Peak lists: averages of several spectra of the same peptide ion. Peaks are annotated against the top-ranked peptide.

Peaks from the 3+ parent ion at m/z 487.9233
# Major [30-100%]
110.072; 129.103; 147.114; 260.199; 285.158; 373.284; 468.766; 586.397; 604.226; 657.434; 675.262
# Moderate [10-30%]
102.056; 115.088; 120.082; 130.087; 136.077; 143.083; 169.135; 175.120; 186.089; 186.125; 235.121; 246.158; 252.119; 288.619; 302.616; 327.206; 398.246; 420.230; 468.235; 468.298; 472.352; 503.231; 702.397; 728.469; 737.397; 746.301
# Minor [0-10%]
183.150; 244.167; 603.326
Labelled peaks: 102.056 -> E immonium | 129.103 -> y1-H2O | 130.087 -> y1-NH3 | 147.114 -> y1 | 260.199 -> y2 | 285.158 -> internal ANV | 327.206 -> internal NVL | 373.284 -> y3 | 398.246 -> internal ANVL | 472.352 -> y4 | 586.397 -> y5 | 657.434 -> y6 | 728.469 -> y7
Ranked matches:
1. AC[Carbamidomethyl]KEACAAANVLLK [very strong]
Monoisotopic mass: 1460.7480 Da
Backbone bonds with an ion: 7 of 13
Source protein: Deoxyribose-phosphate aldolase (deoC, P0A6L0)

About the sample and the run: The sample material stems from Escherichia coli. For these spectra the fragmentation method was HCD.